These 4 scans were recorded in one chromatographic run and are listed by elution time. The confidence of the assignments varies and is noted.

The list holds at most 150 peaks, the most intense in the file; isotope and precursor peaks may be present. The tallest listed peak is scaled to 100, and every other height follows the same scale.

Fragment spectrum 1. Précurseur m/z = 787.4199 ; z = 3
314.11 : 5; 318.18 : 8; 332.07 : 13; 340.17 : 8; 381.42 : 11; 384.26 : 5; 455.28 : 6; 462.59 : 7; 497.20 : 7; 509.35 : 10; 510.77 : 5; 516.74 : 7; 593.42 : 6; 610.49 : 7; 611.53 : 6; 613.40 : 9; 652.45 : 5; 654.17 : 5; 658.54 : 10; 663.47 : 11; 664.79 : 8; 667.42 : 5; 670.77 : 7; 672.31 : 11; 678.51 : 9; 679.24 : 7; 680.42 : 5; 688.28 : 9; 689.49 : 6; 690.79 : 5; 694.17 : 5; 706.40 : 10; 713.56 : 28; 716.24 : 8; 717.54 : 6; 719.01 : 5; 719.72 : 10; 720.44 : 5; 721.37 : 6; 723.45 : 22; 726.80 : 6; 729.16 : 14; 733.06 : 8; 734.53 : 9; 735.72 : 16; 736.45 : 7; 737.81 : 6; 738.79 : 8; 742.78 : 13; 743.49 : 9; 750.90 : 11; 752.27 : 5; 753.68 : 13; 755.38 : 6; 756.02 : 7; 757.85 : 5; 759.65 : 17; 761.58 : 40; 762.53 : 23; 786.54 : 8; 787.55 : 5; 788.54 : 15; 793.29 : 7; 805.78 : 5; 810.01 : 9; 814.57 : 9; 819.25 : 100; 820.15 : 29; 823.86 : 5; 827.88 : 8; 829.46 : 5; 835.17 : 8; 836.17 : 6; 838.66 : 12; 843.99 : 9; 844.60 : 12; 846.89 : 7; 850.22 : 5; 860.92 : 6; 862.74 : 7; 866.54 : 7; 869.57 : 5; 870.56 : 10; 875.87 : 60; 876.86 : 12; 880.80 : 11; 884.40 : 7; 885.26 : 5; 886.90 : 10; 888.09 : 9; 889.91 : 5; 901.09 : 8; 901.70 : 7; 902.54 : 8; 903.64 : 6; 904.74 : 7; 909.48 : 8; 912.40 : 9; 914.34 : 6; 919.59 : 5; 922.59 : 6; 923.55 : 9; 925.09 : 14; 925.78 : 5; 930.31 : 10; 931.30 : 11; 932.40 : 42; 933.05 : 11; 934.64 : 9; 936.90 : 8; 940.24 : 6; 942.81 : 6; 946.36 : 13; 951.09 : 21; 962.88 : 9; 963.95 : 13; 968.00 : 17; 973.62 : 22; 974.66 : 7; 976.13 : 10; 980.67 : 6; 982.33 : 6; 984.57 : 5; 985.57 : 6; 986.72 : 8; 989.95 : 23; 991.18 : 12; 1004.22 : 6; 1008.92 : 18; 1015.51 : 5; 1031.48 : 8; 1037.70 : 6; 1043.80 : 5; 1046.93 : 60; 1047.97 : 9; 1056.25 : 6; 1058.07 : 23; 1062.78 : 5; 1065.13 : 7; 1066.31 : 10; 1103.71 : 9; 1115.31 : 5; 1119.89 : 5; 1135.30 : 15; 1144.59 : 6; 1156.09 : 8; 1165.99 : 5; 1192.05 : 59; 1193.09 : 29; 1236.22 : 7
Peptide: GPINDILPN(+0.98)PIEIPSHHGPDVK
Match confidence: 0.85
Alternatives: GPINDILPNPIEIPSHHGPDVK with an M+1 precursor 0.05
The 1 Da shift has two readings: isotope or deamidation.
Modified residues: deamidation on N9; Theoretical neutral mass: 2359.2172 Da; Bonds covered: 9 of 21; Residues whose order the peaks leave open: G1-P2, N4-D5, P8-N9, P10-I13, P14-H16, H17-D20, V21-K22
Matched peaks under the best match:
mz,ion
652.45,y6
713.56,y13 2+
723.45,b7
819.25,y15 2+
875.87,y16 2+
923.55,b17 2+ or y17-H2O 2+
932.40,y17 2+
973.62,y9
974.66,y9 M+1
1046.93,y19 2+
1058.07,b20 2+
1103.71,y20 2+

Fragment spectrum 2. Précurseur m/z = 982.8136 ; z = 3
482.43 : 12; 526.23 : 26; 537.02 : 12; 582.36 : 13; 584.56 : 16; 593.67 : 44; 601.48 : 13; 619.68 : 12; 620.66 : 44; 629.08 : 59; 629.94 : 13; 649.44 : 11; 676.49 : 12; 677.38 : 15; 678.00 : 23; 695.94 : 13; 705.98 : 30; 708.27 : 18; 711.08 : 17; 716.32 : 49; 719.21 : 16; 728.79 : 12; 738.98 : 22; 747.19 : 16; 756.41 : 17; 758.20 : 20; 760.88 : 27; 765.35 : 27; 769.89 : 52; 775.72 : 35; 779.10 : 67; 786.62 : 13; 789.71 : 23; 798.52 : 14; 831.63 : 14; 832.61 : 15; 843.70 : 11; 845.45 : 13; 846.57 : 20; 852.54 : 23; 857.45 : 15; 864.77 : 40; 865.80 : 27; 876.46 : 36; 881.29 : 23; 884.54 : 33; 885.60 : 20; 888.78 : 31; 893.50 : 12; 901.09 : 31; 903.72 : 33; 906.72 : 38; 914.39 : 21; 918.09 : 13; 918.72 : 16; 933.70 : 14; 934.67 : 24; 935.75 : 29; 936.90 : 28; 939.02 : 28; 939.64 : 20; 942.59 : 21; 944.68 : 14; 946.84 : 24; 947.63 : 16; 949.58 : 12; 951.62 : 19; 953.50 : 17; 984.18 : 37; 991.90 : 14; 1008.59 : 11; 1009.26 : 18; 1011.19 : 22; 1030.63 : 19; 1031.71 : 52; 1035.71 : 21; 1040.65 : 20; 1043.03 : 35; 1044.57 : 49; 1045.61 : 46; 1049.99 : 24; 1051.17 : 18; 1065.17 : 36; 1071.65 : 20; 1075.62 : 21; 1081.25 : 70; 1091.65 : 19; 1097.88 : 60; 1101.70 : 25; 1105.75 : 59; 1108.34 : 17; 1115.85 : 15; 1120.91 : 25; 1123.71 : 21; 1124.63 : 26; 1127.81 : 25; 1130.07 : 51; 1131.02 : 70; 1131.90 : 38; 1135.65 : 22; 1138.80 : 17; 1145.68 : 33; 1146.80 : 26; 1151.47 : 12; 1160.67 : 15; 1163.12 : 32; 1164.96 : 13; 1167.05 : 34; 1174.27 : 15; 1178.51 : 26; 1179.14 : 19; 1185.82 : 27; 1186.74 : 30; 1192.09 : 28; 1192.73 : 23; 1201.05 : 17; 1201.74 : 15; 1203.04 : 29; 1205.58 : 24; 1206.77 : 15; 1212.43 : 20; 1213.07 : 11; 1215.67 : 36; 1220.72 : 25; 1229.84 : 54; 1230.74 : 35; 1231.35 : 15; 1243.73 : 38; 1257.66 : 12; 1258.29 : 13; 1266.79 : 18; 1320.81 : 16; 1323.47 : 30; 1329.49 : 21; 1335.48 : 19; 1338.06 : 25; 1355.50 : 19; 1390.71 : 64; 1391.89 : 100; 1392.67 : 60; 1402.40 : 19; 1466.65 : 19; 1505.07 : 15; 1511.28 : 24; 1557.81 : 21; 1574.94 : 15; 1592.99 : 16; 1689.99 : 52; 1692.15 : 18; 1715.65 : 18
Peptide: MRQFIVTGHDAPTTPDFSLDDIAGGAGR with an M+1 precursor
Match confidence: 0.70
Alternatives: n/a
Matched peaks:
mz,ion
593.67,b10 2+
601.48,y7
629.08,b11 2+
676.49,b5
695.94,y14 2+
705.98,b19 3+
716.32,y8
831.63,y9
845.45,y17 2+
876.46,b7
884.54,b16 2+
944.68,y10
1031.71,y11
1035.71,y21 2+
1115.85,b20 2+
1135.65,y23 2+
1178.51,y12
1192.09,y24 2+
1229.84,b22 2+
1390.71,y14
1689.99,y17

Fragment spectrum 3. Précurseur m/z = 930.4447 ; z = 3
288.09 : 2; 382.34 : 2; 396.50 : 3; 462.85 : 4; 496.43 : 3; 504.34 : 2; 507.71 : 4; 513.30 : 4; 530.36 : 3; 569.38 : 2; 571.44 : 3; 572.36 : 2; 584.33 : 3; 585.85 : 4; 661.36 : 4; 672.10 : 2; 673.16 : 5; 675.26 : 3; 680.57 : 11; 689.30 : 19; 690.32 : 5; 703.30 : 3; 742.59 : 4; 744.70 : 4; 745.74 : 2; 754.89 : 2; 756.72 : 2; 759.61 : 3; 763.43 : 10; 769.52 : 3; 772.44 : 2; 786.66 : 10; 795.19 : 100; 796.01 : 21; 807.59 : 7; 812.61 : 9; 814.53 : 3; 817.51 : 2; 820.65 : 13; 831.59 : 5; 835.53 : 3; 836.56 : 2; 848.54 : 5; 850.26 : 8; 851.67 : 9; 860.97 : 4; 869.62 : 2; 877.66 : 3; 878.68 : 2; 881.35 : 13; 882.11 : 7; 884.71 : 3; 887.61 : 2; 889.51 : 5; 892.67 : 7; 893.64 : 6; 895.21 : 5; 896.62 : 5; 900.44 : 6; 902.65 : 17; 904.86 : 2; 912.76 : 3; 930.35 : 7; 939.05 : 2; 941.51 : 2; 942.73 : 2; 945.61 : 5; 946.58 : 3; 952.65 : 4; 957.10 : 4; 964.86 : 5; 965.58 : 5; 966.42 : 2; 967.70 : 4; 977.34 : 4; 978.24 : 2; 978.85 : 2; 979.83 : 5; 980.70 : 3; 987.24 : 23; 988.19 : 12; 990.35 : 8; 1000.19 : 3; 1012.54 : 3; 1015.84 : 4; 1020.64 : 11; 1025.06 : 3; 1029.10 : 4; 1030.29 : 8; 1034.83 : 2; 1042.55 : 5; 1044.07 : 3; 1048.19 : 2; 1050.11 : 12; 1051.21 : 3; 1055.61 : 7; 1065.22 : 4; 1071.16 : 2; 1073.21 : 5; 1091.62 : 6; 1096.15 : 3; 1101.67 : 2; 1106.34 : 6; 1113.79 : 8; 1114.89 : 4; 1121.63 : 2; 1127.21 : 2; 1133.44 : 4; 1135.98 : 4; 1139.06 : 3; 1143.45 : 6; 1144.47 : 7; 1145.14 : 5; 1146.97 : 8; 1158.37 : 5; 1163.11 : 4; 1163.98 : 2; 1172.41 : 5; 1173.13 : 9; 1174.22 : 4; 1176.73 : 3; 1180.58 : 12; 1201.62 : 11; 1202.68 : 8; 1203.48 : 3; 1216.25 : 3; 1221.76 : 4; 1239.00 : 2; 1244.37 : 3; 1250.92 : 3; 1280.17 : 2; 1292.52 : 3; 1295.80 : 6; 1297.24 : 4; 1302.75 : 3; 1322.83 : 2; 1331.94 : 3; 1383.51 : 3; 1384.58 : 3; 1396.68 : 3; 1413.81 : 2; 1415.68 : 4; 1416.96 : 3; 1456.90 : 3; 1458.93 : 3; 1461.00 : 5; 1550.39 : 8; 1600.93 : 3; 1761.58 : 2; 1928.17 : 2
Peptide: none found

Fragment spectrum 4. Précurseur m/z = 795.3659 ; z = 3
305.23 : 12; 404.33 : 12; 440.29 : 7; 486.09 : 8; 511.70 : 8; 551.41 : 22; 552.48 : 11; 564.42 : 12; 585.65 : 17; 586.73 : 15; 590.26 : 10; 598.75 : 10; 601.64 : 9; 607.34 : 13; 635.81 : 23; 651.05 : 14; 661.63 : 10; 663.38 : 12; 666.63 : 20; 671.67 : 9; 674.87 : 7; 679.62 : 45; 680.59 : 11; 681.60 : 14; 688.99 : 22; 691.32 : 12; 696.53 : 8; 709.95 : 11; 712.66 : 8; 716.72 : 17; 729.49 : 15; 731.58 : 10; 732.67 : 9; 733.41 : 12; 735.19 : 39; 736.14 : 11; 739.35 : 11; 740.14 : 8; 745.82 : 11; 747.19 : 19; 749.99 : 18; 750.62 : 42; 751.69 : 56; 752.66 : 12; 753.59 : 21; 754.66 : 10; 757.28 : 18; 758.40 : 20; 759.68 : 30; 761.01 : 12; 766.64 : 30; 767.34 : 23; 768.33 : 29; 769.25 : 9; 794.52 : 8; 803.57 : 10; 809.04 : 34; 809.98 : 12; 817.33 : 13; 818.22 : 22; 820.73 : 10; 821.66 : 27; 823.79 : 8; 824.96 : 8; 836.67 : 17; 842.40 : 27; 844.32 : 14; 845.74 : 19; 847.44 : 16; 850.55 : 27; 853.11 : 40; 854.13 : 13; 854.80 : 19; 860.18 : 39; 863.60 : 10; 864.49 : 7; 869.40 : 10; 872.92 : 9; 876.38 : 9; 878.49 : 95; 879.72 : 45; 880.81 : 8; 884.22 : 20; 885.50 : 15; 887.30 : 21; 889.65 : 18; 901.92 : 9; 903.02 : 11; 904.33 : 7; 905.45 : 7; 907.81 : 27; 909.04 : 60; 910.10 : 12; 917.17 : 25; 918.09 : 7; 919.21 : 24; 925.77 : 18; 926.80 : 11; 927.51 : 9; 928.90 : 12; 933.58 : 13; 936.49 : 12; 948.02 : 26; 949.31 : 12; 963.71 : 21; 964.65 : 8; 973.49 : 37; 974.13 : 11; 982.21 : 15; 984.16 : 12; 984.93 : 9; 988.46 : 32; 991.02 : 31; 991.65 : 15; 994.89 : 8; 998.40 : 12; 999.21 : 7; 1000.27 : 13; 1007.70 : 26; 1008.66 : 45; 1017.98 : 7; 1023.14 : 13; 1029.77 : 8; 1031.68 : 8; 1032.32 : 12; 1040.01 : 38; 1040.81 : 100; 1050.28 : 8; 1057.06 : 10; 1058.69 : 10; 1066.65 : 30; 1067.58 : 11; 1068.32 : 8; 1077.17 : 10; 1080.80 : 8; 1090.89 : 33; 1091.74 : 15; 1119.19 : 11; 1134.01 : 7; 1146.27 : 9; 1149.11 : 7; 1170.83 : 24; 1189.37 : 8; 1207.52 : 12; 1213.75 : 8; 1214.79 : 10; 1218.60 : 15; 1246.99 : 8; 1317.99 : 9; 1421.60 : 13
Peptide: AM(+15.99)RENDFWFYEGAAQFVTGK with an M+1 precursor
Match confidence: 0.60
Alternatives: AMRENDFW(+15.99)FYEGAAQFVTGK with an M+1 precursor 0.35
The site of the modification is ambiguous.
Matched peaks under the best match:
mz,ion
404.33,y4
551.41,y5
679.62,y6
680.59,y6 M+1
688.99,b10 2+
733.41,b6
750.62,y7
753.59,b11 2+
803.57,y8-H2O
821.66,y8
853.11,b14 2+
878.49,y9
917.17,b15 2+
1007.70,y10
1040.01,b17 2+
1066.65,b8
1067.58,b8 M+1
1090.89,b18 2+
1119.19,b19 2+
1170.83,y11
1213.75,b9

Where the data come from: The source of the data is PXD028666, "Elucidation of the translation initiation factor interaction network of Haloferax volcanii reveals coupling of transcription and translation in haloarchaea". Derived from Haloferax volcanii. Digestion protease: trypsin. Mass spectrometer: LTQ Orbitrap Velos. Fragmentation method: CID. Fragment masses are of low resolution, good to about 0.5 m/z.